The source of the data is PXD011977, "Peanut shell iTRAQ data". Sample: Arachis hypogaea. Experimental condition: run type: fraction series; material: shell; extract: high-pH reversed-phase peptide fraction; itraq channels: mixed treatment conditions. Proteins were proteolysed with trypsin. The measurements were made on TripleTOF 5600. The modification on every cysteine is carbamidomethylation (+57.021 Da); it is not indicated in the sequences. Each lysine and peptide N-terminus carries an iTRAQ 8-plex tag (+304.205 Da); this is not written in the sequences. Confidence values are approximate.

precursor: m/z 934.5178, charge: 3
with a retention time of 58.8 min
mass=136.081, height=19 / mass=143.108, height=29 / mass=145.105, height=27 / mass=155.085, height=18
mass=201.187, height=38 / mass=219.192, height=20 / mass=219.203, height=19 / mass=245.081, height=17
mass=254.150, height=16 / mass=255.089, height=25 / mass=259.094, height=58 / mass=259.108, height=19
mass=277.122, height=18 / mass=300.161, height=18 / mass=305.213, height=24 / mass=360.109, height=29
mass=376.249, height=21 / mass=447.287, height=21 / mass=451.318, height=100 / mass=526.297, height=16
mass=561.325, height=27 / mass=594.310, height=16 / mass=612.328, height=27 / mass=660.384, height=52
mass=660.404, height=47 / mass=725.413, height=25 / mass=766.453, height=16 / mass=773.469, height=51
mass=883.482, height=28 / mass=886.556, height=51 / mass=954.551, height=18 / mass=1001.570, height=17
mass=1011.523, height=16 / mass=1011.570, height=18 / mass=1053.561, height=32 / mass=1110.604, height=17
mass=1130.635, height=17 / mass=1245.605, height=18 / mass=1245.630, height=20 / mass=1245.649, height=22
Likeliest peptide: AANVLLDEDFEAVVGDFGLAK
How sure: 99%
Modified residues: only the fixed ones | Calculated monoisotopic mass: 2800.5108 Da | Precursor mass error: +7.4 ppm | Organism: Arachis hypogaea | Measured neutral mass: 2800.532 Da
Fragment matches:
tag ion 305.213
b1 376.249
b2 447.287
y1 451.318
b3 561.325
b4 660.404
b5 773.469
b6 886.556
y6 954.551
b7 1001.570
y7 1011.570
b8 1130.635
b9 1245.649